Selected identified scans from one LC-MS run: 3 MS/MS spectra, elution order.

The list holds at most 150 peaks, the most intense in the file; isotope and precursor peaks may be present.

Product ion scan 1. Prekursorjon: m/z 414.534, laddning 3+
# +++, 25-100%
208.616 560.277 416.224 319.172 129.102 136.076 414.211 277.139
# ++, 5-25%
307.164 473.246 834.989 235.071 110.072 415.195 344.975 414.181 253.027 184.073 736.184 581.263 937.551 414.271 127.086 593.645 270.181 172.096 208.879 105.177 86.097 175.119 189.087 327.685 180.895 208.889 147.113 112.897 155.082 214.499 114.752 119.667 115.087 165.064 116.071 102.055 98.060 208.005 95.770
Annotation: 208.62: y4++, 560.28: y6, 416.22: y4, 319.17: y3, 136.08: immonium Y, 473.25: y5, 581.26: b5, 127.09: internal-GP-CO, 175.12: y1, 189.09: internal-TS, 155.08: internal-GP
Proposed peptides: {"SSRSYTSGPGSR": 0.98}
PTMs: none; Theoretical neutral mass: 1240.5796 Da

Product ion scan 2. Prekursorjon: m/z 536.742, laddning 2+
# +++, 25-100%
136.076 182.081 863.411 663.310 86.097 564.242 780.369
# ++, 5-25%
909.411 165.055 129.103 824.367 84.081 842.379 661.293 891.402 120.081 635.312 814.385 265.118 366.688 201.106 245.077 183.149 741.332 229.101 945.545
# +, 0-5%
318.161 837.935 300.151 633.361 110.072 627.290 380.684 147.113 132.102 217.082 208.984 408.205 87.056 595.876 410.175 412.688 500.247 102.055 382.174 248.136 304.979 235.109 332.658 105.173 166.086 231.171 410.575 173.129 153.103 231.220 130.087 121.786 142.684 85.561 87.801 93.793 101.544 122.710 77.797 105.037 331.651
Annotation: 136.08: immonium Y, 182.08: y1, 863.41: a7, 663.31: b5, 564.24: b4, 780.37: y6, 909.41: y7, 891.40: b7, 635.31: a5, 265.12: a2, 201.11: internal-PM-CO, 245.08: internal-ED, 229.10: internal-PM, 380.68: b6++, 217.08: internal-ED-CO, 410.18: y3, 500.25: internal-EDRV, 102.06: immonium E, 382.17: y6-NH3++
Proposed peptides: {"YEDRVPMY": 0.99}
PTMs: none; Theoretical neutral mass: 1071.4695 Da

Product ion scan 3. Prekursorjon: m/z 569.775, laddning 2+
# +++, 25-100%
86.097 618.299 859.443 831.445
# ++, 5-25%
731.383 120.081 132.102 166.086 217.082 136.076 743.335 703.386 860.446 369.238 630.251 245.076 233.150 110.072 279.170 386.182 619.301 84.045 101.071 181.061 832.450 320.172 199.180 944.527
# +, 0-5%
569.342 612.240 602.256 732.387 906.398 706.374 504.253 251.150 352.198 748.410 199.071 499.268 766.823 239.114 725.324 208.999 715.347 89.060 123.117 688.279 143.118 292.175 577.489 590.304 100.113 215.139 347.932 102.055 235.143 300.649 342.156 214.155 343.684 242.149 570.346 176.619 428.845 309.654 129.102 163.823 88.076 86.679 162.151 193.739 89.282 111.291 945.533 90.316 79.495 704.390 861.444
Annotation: 86.10: immonium L/I, 120.08: immonium F, 132.10: y1, 217.08: a2, 136.08: immonium Y, 743.34: b6, 630.25: b5, 245.08: b2, 233.15: y2, 110.07: immonium H, 386.18: internal-FTH, 84.05: immonium E-H2O, 612.24: b5-H2O, 602.26: a5, 906.40: b7, 251.15: internal-HL, 352.20: internal-THL, 499.27: internal-FTHL, 239.11: internal-TH, 725.32: b6-H2O, 215.14: y2-H2O, 102.06: immonium E
Proposed peptides: {"DEFTHLYTL": 0.85}
PTMs: none; Theoretical neutral mass: 1137.5342 Da

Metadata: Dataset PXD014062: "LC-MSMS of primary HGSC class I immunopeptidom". Source organism: Homo sapiens. Experimental condition: material: ovarian tumor tissue; clinical group: high-grade serous ovarian carcinoma; extract: MHC class I immunoprecipitated peptides (W6/32). No protease was used to prepare these peptides. Which instrument? Q Exactive HF.